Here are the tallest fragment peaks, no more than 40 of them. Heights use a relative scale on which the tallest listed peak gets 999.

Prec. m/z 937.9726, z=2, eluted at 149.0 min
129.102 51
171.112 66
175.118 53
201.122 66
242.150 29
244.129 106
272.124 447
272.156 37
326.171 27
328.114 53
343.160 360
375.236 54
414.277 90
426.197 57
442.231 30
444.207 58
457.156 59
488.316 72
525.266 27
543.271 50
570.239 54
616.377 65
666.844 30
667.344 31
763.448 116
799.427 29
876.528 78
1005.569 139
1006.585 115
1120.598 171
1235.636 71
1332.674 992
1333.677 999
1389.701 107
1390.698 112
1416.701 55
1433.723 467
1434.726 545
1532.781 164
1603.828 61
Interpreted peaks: -
Leading candidate: unknown
Observed mass: 1873.931 Da

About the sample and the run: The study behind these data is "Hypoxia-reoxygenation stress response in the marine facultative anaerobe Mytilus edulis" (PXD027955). Sample origin: Mytilus edulis. The sample: material: digestive gland mitochondria; extract: phosphoprotein enrichment; treatment: normoxic control. Proteolysis was carried out with trypsin. Mass spectrometer: Q Exactive.